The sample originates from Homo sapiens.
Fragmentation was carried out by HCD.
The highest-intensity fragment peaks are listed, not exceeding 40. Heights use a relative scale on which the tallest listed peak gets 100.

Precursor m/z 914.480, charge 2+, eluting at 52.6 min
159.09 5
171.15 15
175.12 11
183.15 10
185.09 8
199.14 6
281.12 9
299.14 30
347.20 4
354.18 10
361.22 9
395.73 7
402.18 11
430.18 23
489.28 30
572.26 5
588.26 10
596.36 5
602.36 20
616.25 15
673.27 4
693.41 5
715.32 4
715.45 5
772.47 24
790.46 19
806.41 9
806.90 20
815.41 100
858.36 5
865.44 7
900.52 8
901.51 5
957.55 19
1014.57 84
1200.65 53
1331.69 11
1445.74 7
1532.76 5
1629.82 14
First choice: VVPSNMWGGQGLLGASVR (secure, 99%)
Molecular formula: C80H130N24O23S; Observed mass: 1826.945 Da
Fragment matches:
| m/z | ion |
|---|---|
| 815.41 | y16(2+) |
| 1014.57 | y11 |
| 1200.65 | y12 |
| 299.14 | internal PSN |
| 489.28 | y5 |
| 772.47 | y8 |
| 430.18 | internal PSNM |
| 806.90 | y16-NH3(2+) |
| 602.36 | y6 |
| 957.55 | y10 |
| 171.15 | a2 |
| 616.25 | internal PSNMW |
| 1629.82 | y16 |
| 1331.69 | y13 |
| 175.12 | y1 |
| 281.12 | internal PSN-H2O |
| 806.41 | y16-H2O(2+) |
| 361.22 | y3 |
| 900.52 | y9 |
| 185.09 | internal PS |
| 1445.74 | y14 |
| 199.14 | b2 |
| 159.09 | W immonium |
| 715.45 | y7 |
| 1532.76 | y15 |
| 673.27 | internal PSNMWG |